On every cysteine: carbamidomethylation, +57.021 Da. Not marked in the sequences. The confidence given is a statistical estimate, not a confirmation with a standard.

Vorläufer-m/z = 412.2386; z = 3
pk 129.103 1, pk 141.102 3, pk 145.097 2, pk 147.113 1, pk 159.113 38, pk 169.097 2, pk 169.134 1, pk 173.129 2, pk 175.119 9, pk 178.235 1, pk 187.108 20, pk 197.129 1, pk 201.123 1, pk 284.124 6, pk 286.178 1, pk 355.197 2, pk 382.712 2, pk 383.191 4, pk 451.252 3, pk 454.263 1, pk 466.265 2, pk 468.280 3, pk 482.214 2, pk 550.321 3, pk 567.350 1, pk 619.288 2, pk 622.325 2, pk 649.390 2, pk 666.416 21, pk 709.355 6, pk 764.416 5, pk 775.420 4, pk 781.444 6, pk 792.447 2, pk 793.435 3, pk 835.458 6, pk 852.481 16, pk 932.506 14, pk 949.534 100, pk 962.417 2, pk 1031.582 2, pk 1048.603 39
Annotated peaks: y8 = 949.534, y9 = 1048.603, a2 = 159.113, y5 = 666.416, b2 = 187.108, y7 = 852.481, y8-NH3 = 932.506, y1 = 175.119, y6 = 781.444, int PAD = 284.124, y7-NH3 = 835.458, y6-NH3 = 764.416, int VPAD = 383.191, y4-NH3 = 550.321, y3 = 468.280, y3-NH3 = 451.252, y5-NH3 = 649.390, b2-H2O = 169.097, y9-NH3 = 1031.582, y8-H2O²⁺ = 466.265, y6-NH3²⁺ = 382.712, b3 = 286.178, b5 = 454.263, int VP = 197.129, int VP-CO = 169.134, y4 = 567.350
Putative peptide: SVVPADVVHRR - near certain, 99%
PTMs: none
Formula: C53H91N19O15
Precursor error: -0.2 ppm
Share of listed intensity explained: 89%
Source protein: F-actin-capping protein subunit beta (LOC113499105, A0A7E5W3Q6)
Organism: Trichoplusia ni
Measured neutral mass: 1233.694 Da
Residues the ladder does not order: S1-V2, H9-R10

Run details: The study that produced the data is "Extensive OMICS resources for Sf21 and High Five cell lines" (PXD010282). Species in the dataset: Spodoptera frugiperda and Trichoplusia ni. Sample details: strain: High Five; material: cells; extract: tryptic peptides, high pH reversed-phase prefractionated; method: MaxQuant Andromeda peak list, HCD FTMS. The digestion used trypsin. Fragments with a clear isotope pattern were recalculated as singly charged ions.